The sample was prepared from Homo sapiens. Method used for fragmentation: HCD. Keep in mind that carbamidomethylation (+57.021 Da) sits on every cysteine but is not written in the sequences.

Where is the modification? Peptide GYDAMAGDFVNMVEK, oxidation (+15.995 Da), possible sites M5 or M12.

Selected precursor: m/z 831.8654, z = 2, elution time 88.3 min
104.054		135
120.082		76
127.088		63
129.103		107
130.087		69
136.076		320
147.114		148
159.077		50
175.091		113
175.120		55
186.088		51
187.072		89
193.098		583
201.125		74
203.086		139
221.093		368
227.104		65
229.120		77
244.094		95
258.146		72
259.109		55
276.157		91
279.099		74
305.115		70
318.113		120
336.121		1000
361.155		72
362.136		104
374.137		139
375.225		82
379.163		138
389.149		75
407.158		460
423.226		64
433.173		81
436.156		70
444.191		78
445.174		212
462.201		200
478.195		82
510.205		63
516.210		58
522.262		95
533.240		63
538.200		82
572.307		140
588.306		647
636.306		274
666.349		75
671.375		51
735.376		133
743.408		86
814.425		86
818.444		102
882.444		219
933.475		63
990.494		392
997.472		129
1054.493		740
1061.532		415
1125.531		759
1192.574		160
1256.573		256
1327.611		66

M12, not M5, is consistent with y5 at 636.306, y9 at 1054.493 and y10 at 1125.531. The answer is M12, corresponding to GYDAMAGDFVNM(ox)VEK.

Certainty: 99%
Ions assigned: y1 147.114, y2 276.157, y3 375.225, y4 522.262, y5 636.306, y6 735.376, y7 882.444, y8 997.472, y9 1054.493, y10 1125.531, y11 1256.573, y12 1327.611, b2 221.093, b3 336.121, b4 407.158, b5 538.200, y1-H2O 129.103, y1-NH3 130.087, y2-H2O 258.146, y5-CH4SO 572.307, y6-CH4SO 671.375, y7-CH4SO 818.444, y8-CH4SO 933.475, y9-CH4SO 990.494, y10-CH4SO 1061.532, y11-CH4SO 1192.574, b3-H2O 318.113, b4-H2O 389.149, a2 193.098, a4 379.163, a5 510.205, internal-DA-CO 159.077, internal-AM-CO 175.091, internal-DA 187.072, internal-VE-CO 201.125, internal-AM 203.086, internal-VE 229.120, internal-AGD 244.094, internal-YD 279.099, internal-VNM(ox) 361.155, M immonium 104.054, F immonium 120.082, Y immonium 136.076